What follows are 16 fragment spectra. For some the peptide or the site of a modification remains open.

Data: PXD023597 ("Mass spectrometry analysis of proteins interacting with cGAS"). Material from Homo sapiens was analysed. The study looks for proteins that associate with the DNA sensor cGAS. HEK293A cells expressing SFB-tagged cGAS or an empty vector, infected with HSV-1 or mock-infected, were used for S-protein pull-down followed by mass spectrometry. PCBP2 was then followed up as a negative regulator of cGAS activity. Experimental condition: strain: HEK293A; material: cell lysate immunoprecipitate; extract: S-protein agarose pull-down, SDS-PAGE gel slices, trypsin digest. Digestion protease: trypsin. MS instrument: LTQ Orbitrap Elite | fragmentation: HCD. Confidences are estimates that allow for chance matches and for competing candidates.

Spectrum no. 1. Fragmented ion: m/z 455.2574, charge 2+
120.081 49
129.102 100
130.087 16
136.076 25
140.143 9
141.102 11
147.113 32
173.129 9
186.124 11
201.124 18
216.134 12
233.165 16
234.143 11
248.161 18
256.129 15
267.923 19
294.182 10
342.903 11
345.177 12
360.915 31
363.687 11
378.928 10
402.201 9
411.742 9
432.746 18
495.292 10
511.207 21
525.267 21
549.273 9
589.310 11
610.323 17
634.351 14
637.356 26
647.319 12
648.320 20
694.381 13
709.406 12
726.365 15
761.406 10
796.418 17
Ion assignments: 147.113 [y1], 248.161 [y2], 694.381 [y5], 411.742 [y6^2+], 216.134 [b2], 402.201 [b3], 549.273 [b4], 129.102 [y1-H2O], 130.087 [y1-NH3], 120.081 [Imm-F]
ID: SKE[Carbamidomethyl]FLTK
Chance of being right: 50%
Runners-up: SK[Carbamidomethyl]EFLTK (prob. 20%)
These differ only in where the modification sits.

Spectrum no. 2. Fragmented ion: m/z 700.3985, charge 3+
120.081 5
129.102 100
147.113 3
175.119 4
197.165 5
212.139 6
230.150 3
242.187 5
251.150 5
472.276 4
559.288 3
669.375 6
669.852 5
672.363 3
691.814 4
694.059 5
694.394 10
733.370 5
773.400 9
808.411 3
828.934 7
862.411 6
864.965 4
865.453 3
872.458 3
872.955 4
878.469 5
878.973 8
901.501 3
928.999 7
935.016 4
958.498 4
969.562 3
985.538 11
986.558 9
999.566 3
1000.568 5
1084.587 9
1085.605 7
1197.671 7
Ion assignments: 147.113 [y1], 864.965 [y15^2+], 928.999 [y16^2+], 985.538 [y17^2+], 242.187 [b2], 999.566 [b8], 129.102 [y1-H2O], 694.059 [p-H2O^3+], 694.394 [p-NH3^3+], 120.081 [Imm-F], 1000.568 [b8 13C]
ID: KLQWQTTLGHAVLKAEFK via the M+1 peak
Chance of being right: 80%
Runners-up: none

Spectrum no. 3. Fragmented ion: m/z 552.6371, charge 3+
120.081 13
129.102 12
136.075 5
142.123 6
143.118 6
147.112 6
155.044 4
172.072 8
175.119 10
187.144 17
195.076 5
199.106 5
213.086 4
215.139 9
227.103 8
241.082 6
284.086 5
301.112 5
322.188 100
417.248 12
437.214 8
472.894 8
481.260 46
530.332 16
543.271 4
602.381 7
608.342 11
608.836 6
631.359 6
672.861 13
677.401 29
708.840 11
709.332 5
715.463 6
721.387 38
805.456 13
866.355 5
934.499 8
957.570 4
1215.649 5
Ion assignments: 175.119 [y1], 602.381 [y4], 715.463 [y5], 957.570 [y7], 1215.649 [y9], 608.342 [y9^2+], 672.861 [y10^2+], 721.387 [y11^2+], 481.260 [y11^3+], 215.139 [b2], 187.144 [a2]
ID: LTPEEEEILNK[Carbamidomethyl]KR
Chance of being right: 35%
Runners-up: LTPEEEEILNKK[Carbamidomethyl]R (prob. 35%)
These differ only in where the modification sits.

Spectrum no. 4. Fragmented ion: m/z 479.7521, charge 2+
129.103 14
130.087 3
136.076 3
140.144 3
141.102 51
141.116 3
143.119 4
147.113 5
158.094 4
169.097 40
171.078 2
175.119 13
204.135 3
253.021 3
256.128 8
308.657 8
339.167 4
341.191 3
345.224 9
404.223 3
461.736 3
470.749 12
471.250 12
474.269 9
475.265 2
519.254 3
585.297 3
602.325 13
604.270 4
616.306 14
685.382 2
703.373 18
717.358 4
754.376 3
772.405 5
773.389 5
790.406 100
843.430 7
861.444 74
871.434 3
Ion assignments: 175.119 [y1], 345.224 [y3], 474.269 [y4], 602.325 [y5], 703.373 [y6], 790.406 [y7], 861.444 [y8], 169.097 [b2], 256.128 [b3], 158.094 [y1-NH3], 585.297 [y5-NH3], 843.430 [y8-H2O], 339.167 [b4-H2O], 141.102 [a2], 470.749 [p-H2O^2+], 471.250 [p-H2O^2+ 13C]
ID: PASTQEGLR
Chance of being right: 99%
Runners-up: none
Theoretical neutral mass: 957.4880 Da | Species: Homo sapiens | Peptide ends: one end was not made by the enzyme

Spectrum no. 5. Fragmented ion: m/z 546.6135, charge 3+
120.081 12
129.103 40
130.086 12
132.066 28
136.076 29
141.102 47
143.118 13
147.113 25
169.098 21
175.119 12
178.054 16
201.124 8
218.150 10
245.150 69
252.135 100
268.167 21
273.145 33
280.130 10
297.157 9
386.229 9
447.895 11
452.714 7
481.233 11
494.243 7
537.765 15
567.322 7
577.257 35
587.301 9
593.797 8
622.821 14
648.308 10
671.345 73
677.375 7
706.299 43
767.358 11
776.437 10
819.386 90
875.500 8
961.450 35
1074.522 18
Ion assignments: 175.119 [y1], 961.450 [y8], 481.233 [y8^2+], 1074.522 [y9], 537.765 [y9^2+], 587.301 [y10^2+], 120.081 [Imm-F]
ID: TGTFGVLMDASPRER via the M+1 peak
Chance of being right: 55%
Runners-up: PAPAQRWGGNGQAEAK (prob. 25%)
Different peptides fit this precursor.

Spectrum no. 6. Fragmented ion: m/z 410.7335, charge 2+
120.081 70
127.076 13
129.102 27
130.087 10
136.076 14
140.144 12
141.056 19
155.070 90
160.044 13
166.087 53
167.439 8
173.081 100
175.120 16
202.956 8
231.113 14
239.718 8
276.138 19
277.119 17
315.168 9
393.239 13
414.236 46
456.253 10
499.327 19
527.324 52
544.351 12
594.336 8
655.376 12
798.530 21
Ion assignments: 166.087 [y1], 315.168 [b3], 414.236 [b4], 527.324 [b5], 655.376 [b6], 276.138 [y2-H2O], 277.119 [y2-NH3], 499.327 [a5], 120.081 [Imm-F]
ID: KGQ[Deamidated]VIQF
Chance of being right: 95%
Runners-up: none
Theoretical neutral mass: 819.4491 Da

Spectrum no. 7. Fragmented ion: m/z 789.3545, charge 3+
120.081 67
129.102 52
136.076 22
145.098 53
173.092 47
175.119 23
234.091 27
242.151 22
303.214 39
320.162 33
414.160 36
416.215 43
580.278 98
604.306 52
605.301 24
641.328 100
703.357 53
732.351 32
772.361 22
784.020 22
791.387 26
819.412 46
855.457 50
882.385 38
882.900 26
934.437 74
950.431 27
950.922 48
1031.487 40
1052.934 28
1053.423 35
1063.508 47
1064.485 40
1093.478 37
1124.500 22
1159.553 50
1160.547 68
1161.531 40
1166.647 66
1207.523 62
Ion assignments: 303.214 [y2], 819.412 [y6], 934.437 [y7], 1159.553 [y9], 580.278 [y9^2+], 950.431 [y15^2+], 173.092 [b2], 320.162 [b3], 703.357 [b6], 1093.478 [b9], 1207.523 [b10], 129.102 [y1-H2O], 1124.500 [y18-NH3^2+], 145.098 [a2], 120.081 [Imm-F], 1160.547 [y9 13C]
ID: TAFFHVC[Carbamidomethyl]TQ[Deamidated]NPQDSQWDRK
Chance of being right: 70%
Runners-up: TAFFHVC[Carbamidomethyl]TQN[Deamidated]PQDSQWDRK (prob. 25%)
These differ only in where the modification sits.
Species: Homo sapiens

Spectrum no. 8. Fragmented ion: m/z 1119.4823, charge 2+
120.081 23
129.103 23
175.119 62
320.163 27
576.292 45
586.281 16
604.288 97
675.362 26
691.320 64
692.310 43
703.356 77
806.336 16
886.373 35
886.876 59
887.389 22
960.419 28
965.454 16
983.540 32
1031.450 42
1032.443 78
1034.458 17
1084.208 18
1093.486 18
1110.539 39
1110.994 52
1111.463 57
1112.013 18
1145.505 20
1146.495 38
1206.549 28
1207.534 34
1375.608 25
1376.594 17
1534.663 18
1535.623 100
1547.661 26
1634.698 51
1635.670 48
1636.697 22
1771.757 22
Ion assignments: 175.119 [y1], 692.310 [y5], 1032.443 [y8], 1146.495 [y9], 1375.608 [y11], 1535.623 [y12], 1634.698 [y13], 1771.757 [y14], 886.373 [y14^2+], 320.163 [b3], 604.288 [b5], 703.356 [b6], 1206.549 [b10], 586.281 [b5-H2O], 576.292 [a5], 675.362 [a6], 1110.994 [p-NH3^2+], 120.081 [Imm-F], 886.876 [y14^2+ 13C]
ID: TAFFHVC[Carbamidomethyl]TQNPQDSQ[Deamidated]WDR
Chance of being right: 60%
Runners-up: TAFFHVC[Carbamidomethyl]TQ[Deamidated]NPQDSQWDR (prob. 30%); TAFFHVC[Carbamidomethyl]TQNPQ[Deamidated]DSQWDR (prob. 5%)
These differ only in where the modification sits.
Species: Homo sapiens

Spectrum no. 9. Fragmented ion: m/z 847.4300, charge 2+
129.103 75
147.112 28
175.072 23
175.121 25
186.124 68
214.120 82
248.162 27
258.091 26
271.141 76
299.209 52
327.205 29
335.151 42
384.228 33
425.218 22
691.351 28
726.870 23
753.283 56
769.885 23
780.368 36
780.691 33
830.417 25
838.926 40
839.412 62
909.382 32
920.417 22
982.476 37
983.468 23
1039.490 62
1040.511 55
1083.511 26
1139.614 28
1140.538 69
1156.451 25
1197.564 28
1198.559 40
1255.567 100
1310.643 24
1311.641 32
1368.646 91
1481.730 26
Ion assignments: -
ID: unidentified

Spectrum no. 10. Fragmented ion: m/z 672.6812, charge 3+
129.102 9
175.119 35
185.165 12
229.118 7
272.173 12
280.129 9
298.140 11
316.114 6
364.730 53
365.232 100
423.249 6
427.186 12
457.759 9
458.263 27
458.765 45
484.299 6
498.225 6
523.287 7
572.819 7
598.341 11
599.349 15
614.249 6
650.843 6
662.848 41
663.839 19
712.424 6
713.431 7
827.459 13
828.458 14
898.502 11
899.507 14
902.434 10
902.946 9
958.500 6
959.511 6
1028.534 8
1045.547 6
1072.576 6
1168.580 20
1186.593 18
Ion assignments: 958.500 [y8], 1045.547 [y9], 902.434 [y15^2+], 129.102 [y1-H2O], 185.165 [a2], 959.511 [y8 13C]
ID: VLC[Carbamidomethyl]QGLK[Carbamidomethyl]DSPC[Carbamidomethyl]QLEALK
Chance of being right: 25%
Runners-up: [Carbamidomethyl]-VLC[Carbamidomethyl]QGLKDSPC[Carbamidomethyl]QLEALK (prob. 10%)
These differ only in where the modification sits.

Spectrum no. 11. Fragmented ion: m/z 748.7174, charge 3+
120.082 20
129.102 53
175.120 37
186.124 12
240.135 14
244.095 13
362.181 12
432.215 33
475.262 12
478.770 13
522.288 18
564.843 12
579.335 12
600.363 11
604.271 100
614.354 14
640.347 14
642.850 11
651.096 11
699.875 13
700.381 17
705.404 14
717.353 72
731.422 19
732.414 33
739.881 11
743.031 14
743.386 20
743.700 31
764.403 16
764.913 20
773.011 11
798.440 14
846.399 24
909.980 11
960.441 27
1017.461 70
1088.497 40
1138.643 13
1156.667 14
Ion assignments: 175.120 [y1], 432.215 [y4], 604.271 [y6], 717.353 [y7], 846.399 [y8], 960.441 [y9], 1017.461 [y10], 1088.497 [y11], 478.770 [b8^2+], 522.288 [b9^2+], 1156.667 [b10], 614.354 [b11^2+], 642.850 [b12^2+], 699.875 [b13^2+], 764.403 [b14^2+], 240.135 [b2-NH3], 1138.643 [b10-H2O], 743.031 [p-NH3^3+], 244.095 [int. NE], 700.381 [b13^2+ 13C]
ID: AK[Carbamidomethyl]ESLKELSLAGNELGDEGAR
Chance of being right: 30%
Runners-up: [Carbamidomethyl]-AKESLKELSLAGNELGDEGAR (prob. 25%); AKESLK[Carbamidomethyl]ELSLAGNELGDEGAR (prob. 10%)
These differ only in where the modification sits.

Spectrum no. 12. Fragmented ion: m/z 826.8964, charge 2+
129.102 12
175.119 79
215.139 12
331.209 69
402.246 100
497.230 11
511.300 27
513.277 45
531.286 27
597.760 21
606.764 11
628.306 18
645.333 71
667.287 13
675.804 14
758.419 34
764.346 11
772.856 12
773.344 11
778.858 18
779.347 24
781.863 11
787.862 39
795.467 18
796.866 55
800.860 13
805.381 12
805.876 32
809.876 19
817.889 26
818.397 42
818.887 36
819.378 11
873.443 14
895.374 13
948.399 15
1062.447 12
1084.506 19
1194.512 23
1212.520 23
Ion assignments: 175.119 [y1], 331.209 [y3], 402.246 [y4], 531.286 [y5], 645.333 [y6], 758.419 [y7], 873.443 [y8], 895.374 [b8], 513.277 [y5-H2O], 628.306 [y6-NH3], 1084.506 [y10-NH3], 817.889 [p-H2O^2+], 215.139 [int. LT], 818.397 [p-H2O^2+ 13C]
ID: ELTVSNNDINEAGVR with a sodium ion in place of a proton (+21.982 Da); the site is not settled
Chance of being right: 90%
Runners-up: none
Species: Homo sapiens

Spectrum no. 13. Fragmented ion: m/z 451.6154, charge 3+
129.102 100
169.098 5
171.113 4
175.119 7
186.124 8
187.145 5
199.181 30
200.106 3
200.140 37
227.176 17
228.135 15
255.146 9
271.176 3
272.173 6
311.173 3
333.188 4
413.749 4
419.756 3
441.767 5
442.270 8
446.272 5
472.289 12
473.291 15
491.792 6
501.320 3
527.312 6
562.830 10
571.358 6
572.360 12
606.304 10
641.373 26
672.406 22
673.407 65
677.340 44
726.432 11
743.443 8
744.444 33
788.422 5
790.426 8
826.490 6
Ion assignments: 175.119 [y1], 272.173 [y2], 826.490 [y7], 413.749 [y7^2+], 527.312 [y9^2+], 255.146 [y2-NH3]
ID: LAIARALVRDPR via the M+2 peak
Chance of being right: 75%
Runners-up: none

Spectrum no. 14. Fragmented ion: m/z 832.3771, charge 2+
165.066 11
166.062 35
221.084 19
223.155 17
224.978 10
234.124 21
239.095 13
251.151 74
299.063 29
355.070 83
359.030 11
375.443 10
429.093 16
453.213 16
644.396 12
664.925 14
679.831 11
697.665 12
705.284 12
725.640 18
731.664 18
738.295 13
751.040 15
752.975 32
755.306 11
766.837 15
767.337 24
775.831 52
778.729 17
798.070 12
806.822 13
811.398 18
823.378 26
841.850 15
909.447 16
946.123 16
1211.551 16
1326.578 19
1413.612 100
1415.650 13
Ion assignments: 909.447 [y7], 1211.551 [y10], 1413.612 [y12], 251.151 [b2], 453.213 [b4], 1326.578 [b12], 766.837 [y13-H2O^2+], 223.155 [a2], 823.378 [p-H2O^2+], 767.337 [y13-H2O^2+ 13C]
ID: IHSDC[Carbamidomethyl]AANQQ[Deamidated]VTYR
Chance of being right: 40%
Runners-up: IHSDC[Carbamidomethyl]AANQ[Deamidated]QVTYR (prob. 35%); IHSDC[Carbamidomethyl]AAN[Deamidated]QQVTYR (prob. 10%)
These differ only in where the modification sits.
Species: Homo sapiens

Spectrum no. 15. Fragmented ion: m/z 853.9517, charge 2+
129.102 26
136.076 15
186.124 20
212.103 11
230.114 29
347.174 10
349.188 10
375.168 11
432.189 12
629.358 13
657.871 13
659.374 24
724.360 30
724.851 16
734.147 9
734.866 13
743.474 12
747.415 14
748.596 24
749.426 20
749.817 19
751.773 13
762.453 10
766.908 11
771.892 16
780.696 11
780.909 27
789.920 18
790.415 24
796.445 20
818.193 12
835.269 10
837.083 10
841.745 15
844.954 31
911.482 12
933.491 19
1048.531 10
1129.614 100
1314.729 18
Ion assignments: 659.374 [y6], 933.491 [y8], 1129.614 [y10], 629.358 [y11^2+], 1314.729 [y12], 657.871 [y12^2+], 789.920 [y14^2+], 230.114 [b3], 911.482 [b9], 1048.531 [b10], 724.360 [b14^2+], 780.909 [b15^2+], 129.102 [y1-H2O], 212.103 [b3-H2O], 375.168 [b4-H2O], 432.189 [b5-H2O], 771.892 [b15-H2O^2+], 844.954 [p-H2O^2+], 186.124 [int. GK], 349.188 [int. YGK], 136.076 [Imm-Y], 790.415 [y14^2+ 13C]
ID: GATYGKPVHHGVNQ[Deamidated]LK
Chance of being right: 75%
Runners-up: GATYGKPVHHGVN[Deamidated]QLK (prob. 20%)
These differ only in where the modification sits.
Species: Homo sapiens

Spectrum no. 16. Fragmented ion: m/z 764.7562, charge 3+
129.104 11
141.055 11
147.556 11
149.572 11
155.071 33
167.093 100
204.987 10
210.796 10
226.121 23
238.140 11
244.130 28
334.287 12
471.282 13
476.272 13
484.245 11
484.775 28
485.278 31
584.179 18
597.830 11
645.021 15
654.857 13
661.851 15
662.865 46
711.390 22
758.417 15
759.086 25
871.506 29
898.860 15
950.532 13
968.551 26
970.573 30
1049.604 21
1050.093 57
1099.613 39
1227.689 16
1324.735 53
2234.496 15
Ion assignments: 758.417 [y6], 871.506 [y7], 970.573 [y8], 1099.613 [y9], 1227.689 [y10], 1324.735 [y11], 662.865 [y11^2+], 1049.604 [y18^2+], 968.551 [b8], 484.775 [b8^2+], 661.851 [b11^2+], 711.390 [b12^2+], 950.532 [b8-H2O], 476.272 [b8-NH3^2+], 167.093 [a1], 759.086 [p-NH3^3+], 226.121 [int. PQ], 485.278 [b8^2+ 13C]
ID: H[Carbamidomethyl]PIKHQGLPQEVLNENLLR
Chance of being right: 20%
Runners-up: [Carbamidomethyl]-HPIKHQGLPQEVLNENLLR (prob. 15%)
These differ only in where the modification sits.